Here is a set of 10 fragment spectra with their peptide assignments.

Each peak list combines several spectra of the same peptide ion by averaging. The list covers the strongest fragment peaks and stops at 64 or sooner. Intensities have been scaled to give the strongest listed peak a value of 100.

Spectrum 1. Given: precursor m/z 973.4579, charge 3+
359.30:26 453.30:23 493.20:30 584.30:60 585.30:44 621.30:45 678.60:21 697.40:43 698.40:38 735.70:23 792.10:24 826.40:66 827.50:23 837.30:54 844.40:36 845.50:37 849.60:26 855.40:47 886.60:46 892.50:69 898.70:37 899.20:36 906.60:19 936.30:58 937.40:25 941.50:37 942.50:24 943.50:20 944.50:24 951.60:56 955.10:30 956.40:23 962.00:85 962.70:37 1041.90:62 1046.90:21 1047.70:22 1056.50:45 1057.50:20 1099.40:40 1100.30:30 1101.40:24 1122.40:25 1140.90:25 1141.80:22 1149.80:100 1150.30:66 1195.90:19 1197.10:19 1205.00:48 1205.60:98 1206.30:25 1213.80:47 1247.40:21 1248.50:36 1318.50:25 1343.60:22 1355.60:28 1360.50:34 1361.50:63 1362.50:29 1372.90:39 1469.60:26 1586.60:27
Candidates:
- Q[Gln->pyro-Glu]DEHQTDVWTLLNGNKDDFLIYDR, confident
Mods: cyclisation to pyroglutamate on Q1
Theoretical neutral mass: 2917.3519 Da
Intensity explained: 42%
Protein's organism: Rattus norvegicus
Fragment annotation:
* 453.30 = y3
* 493.20 = b4
* 621.30 = b5
* 678.60 = y11(2+)
* 735.70 = y12(2+)
* 792.10 = y13(2+)
* 826.40 = y6
* 827.50 = y6 13C
* 837.30 = b7
* 855.40 = y21(3+)
* 899.20 = y15(2+)
* 936.30 = b8
* 937.40 = b8 13C
* 941.50 = y7
* 942.50 = y7 13C
* 1041.90 = y17(2+)
* 1046.90 = b18(2+)
* 1056.50 = y8
* 1057.50 = y8 13C
* 1099.40 = y18(2+)
* 1122.40 = b9
* 1149.80 = y19(2+)
* 1213.80 = y20(2+)
* 1318.50 = b11-H2O
* 1355.60 = y11
* 1372.90 = b23(2+)
* 1469.60 = y12

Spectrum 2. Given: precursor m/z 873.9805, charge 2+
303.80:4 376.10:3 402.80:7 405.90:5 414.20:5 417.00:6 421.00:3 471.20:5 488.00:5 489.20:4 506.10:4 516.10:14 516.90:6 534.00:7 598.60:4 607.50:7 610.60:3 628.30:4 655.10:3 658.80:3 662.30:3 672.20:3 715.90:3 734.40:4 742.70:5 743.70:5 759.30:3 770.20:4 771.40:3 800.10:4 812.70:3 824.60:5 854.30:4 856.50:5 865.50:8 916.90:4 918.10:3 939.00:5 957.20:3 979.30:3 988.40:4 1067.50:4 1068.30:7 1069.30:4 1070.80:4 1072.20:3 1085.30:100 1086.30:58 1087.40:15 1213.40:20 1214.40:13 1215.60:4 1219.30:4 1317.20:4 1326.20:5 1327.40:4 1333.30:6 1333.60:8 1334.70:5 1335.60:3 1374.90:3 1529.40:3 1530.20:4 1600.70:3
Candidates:
- VYGTIKPAFNQNPVAK, confident
Mods: none
Theoretical neutral mass: 1745.9465 Da
Intensity explained: 59%
Protein's organism: Rattus norvegicus
Fragment annotation:
* 414.20 = y4
* 421.00 = b4
* 506.10 = a5
* 516.10 = b5-H2O
* 516.90 = b5-H2O 13C
* 534.00 = b5
* 662.30 = b6
* 742.70 = y14(2+)
* 759.30 = b7
* 770.20 = y7
* 988.40 = y9
* 1068.30 = y10-NH3
* 1069.30 = y10-NH3 13C
* 1085.30 = y10
* 1086.30 = y10 13C
* 1213.40 = y11
* 1214.40 = y11 13C
* 1219.30 = b11
* 1333.60 = b12
* 1334.70 = b12 13C
* 1600.70 = b15

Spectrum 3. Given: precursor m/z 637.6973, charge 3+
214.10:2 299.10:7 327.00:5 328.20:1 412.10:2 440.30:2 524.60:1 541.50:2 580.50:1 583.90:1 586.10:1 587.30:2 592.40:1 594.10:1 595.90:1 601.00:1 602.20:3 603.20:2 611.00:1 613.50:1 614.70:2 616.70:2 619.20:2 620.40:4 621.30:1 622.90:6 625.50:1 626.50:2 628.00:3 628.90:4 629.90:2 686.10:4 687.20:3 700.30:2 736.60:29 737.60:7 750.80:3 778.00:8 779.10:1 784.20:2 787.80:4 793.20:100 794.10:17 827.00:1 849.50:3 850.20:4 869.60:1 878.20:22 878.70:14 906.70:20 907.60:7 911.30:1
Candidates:
- VGGIITPLVMLLEQYHK, confident
Mods: none
Theoretical neutral mass: 1910.0699 Da
Intensity explained: 60%
Protein's organism: Rattus norvegicus
Fragment annotation:
* 299.10 = a4
* 327.00 = b4
* 440.30 = b5
* 736.60 = y12(2+)
* 793.20 = y13(2+)
* 849.50 = y14(2+)
* 850.20 = b9
* 878.20 = y15(2+)
* 906.70 = y16(2+)

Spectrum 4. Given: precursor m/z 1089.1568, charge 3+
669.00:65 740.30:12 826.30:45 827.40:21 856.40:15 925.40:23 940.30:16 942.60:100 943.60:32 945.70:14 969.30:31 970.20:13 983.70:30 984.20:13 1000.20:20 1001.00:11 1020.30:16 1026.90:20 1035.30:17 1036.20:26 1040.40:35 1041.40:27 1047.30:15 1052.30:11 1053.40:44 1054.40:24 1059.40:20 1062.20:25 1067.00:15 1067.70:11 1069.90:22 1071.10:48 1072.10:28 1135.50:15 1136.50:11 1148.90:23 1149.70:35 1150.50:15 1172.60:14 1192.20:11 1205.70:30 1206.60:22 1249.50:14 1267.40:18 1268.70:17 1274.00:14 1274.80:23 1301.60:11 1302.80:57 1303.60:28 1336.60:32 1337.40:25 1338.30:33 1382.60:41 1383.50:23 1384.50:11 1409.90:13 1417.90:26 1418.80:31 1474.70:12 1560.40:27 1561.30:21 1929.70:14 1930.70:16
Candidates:
- STELC[Carbamidomethyl]AGHLAGGIDSC[Carbamidomethyl]QGDSGGPLVC[Carbamidomethyl]FEKDK, confident
Mods: carbamidomethylation on C5, carbamidomethylation on C16 and carbamidomethylation on C26
Theoretical neutral mass: 3264.4486 Da
Intensity explained: 53%
Protein's organism: Rattus norvegicus
Fragment annotation:
* 669.00 = y12(2+)
* 826.30 = y6
* 827.40 = y6 13C
* 856.40 = b8
* 925.40 = y7
* 942.60 = y17(2+)
* 945.70 = y27(3+)
* 969.30 = b9
* 970.20 = b9 13C
* 983.70 = y28(3+)
* 1040.40 = b10
* 1041.40 = b10 13C
* 1135.50 = y9
* 1148.90 = y22(2+)
* 1205.70 = y23(2+)
* 1249.50 = y11 or b13-H2O
* 1267.40 = b13
* 1274.00 = y24(2+)
* 1302.80 = y25(2+)
* 1336.60 = y12
* 1337.40 = y12 13C
* 1338.30 = y26(2+)
* 1382.60 = b14
* 1383.50 = b14 13C
* 1474.70 = y28(2+)
* 1560.40 = b30(2+)
* 1929.70 = b19
* 1930.70 = b19 13C

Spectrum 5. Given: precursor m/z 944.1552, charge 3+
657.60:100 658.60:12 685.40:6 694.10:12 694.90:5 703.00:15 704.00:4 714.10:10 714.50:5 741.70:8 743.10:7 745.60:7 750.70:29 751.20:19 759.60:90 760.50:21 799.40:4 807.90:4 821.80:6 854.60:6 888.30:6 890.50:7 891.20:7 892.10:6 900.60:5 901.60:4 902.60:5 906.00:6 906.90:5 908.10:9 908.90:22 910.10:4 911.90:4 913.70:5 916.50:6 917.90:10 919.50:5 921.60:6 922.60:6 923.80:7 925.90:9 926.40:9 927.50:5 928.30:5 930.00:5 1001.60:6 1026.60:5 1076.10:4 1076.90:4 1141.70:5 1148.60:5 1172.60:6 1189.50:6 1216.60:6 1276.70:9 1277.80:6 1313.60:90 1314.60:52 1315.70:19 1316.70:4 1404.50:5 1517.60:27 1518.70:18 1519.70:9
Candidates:
- NVC[Carbamidomethyl]LMTDKNLSQLPPVQIVMDSLSK, fairly confident
Mods: carbamidomethylation on C3
Theoretical neutral mass: 2829.4439 Da
Intensity explained: 61%
Protein's organism: Rattus norvegicus
Fragment annotation:
* 657.60 = y12(2+)
* 694.10 = b12-H2O(2+) or b12-NH3(2+)
* 703.00 = b12(2+)
* 714.10 = y13(2+)
* 750.70 = b13-H2O(2+) or b13-NH3(2+)
* 759.60 = b13(2+)
* 807.90 = b14(2+)
* 925.90 = y17-H2O(2+)
* 1026.60 = b18(2+)
* 1076.10 = b19(2+)
* 1141.70 = b20(2+)
* 1189.50 = b10
* 1216.60 = y11
* 1276.70 = b11
* 1277.80 = b11 13C
* 1313.60 = y12
* 1314.60 = y12 13C
* 1404.50 = b12
* 1517.60 = b13
* 1518.70 = b13 13C

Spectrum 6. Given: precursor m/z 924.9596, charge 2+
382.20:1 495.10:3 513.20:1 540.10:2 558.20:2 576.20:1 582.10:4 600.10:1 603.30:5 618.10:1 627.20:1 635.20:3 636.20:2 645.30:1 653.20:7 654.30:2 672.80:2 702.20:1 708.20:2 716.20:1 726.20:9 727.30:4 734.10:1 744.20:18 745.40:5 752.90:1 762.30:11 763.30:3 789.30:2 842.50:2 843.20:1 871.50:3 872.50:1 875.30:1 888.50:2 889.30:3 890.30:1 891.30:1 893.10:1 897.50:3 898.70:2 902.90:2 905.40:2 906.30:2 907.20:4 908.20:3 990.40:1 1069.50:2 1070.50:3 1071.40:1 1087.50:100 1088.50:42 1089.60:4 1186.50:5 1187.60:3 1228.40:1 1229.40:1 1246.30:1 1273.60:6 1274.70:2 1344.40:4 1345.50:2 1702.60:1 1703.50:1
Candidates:
- SGSLC[Carbamidomethyl]ASVPSNSVSQLQK, confident
Mods: carbamidomethylation on C5
Theoretical neutral mass: 1847.9047 Da
Intensity explained: 65%
Fragment annotation:
* 558.20 = b6-H2O
* 603.30 = y5
* 635.20 = a7
* 744.20 = b8-H2O
* 762.30 = b8
* 763.30 = b8 13C
* 1070.50 = y10-NH3
* 1071.40 = y10-NH3 13C
* 1087.50 = y10
* 1088.50 = y10 13C
* 1186.50 = y11
* 1187.60 = y11 13C
* 1273.60 = y12
* 1274.70 = y12 13C

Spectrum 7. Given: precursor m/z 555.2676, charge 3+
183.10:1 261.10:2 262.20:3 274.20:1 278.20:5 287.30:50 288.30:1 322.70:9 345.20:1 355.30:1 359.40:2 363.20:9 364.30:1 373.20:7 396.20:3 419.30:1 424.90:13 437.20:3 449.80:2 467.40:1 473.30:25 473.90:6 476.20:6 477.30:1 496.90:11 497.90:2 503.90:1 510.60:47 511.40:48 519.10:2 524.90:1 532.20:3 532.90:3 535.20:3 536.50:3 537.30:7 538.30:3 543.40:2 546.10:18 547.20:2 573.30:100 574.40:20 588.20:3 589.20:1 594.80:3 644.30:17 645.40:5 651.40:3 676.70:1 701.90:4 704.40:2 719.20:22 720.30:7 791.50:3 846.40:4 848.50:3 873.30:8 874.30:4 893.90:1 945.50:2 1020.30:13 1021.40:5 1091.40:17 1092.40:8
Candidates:
- RSSGEGTSEEAPLSTR, fairly confident
Mods: none
Theoretical neutral mass: 1662.7809 Da
Intensity explained: 58%
Protein's organism: Rattus norvegicus
Fragment annotation:
* 287.30 = y5(2+)
* 322.70 = y6(2+)
* 363.20 = y3
* 364.30 = y3 13C
* 437.20 = b9-H2O(2+)
* 476.20 = y4
* 477.30 = y4 13C
* 510.60 = b10(2+)
* 546.10 = b11(2+) or y10(2+)
* 573.30 = y5
* 594.80 = b12(2+)
* 644.30 = y6
* 645.40 = y6 13C
* 651.40 = b13(2+)
* 701.90 = y14-H2O(2+)
* 873.30 = b9-H2O
* 1020.30 = b10
* 1021.40 = b10 13C
* 1091.40 = b11
* 1092.40 = b11 13C

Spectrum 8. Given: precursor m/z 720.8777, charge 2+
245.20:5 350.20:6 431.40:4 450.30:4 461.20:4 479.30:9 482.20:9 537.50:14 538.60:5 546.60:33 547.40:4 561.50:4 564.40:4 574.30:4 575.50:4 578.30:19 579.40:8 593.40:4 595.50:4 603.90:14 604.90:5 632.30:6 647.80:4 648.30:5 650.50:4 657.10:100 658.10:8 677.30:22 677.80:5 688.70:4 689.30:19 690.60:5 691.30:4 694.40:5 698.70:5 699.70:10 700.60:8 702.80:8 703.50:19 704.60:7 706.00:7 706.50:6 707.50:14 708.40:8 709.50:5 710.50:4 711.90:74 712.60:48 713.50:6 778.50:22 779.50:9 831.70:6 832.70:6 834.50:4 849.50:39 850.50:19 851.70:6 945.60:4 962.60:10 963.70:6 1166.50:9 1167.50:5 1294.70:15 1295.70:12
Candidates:
- SFDEIAAEFRKK, confident
Mods: none
Theoretical neutral mass: 1439.7409 Da
Intensity explained: 52%
Protein's organism: Rattus norvegicus
Fragment annotation:
* 350.20 = b3
* 431.40 = y3
* 461.20 = b4-H2O
* 479.30 = b4
* 482.20 = y8(2+)
* 537.50 = y9-H2O(2+)
* 546.60 = y9(2+)
* 564.40 = a5
* 574.30 = b5-H2O
* 578.30 = y4
* 579.40 = y4 13C
* 603.90 = y10(2+)
* 677.30 = y11(2+)
* 707.50 = y5
* 708.40 = y5 13C
* 711.90 = prec-H2O(2+)
* 778.50 = y6
* 779.50 = y6 13C
* 849.50 = y7
* 850.50 = y7 13C
* 945.60 = y8-NH3
* 962.60 = y8
* 963.70 = y8 13C
* 1166.50 = b10
* 1167.50 = b10 13C
* 1294.70 = b11
* 1295.70 = b11 13C

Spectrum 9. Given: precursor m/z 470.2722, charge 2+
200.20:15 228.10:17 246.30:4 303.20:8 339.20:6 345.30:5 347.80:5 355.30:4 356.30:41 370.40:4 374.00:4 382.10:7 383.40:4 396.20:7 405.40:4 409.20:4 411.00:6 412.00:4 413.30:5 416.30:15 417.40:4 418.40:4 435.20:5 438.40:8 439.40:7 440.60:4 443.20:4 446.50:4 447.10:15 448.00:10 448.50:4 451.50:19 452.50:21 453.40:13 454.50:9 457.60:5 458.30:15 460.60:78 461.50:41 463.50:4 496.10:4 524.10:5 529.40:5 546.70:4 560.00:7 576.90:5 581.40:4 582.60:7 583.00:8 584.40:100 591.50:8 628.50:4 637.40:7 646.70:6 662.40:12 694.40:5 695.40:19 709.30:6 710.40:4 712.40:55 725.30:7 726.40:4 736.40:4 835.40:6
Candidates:
- QVQIPAGAR, confident
Mods: none
Theoretical neutral mass: 938.5298 Da
Intensity explained: 37%
Fragment annotation:
* 200.20 = a2
* 228.10 = b2
* 246.30 = y2
* 303.20 = y3
* 339.20 = b3-NH3
* 356.30 = b3
* 584.40 = y6
* 637.40 = b6
* 694.40 = b7
* 695.40 = y7-NH3
* 712.40 = y7

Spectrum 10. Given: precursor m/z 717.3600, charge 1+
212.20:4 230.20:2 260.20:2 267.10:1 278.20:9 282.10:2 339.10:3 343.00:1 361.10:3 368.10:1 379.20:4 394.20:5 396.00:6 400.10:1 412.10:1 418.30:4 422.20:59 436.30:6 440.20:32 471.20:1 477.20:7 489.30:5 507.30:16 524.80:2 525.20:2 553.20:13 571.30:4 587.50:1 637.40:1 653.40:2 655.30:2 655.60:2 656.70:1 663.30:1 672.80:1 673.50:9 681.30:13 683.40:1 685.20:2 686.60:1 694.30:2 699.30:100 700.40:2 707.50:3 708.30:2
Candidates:
- Q[Gln->pyro-Glu]VAGTMK, confident
Mods: cyclisation to pyroglutamate on Q1
Theoretical neutral mass: 716.3527 Da
Intensity explained: 67%
Protein's organism: Rattus norvegicus
Fragment annotation:
* 278.20 = y2
* 422.20 = b5-H2O
* 440.20 = b5
* 507.30 = y5
* 553.20 = b6-H2O
* 699.30 = prec-H2O

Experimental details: Organism(s): Rattus norvegicus. The experiment used CID for fragmentation. Fragment m/z values are accurate only to about 0.5.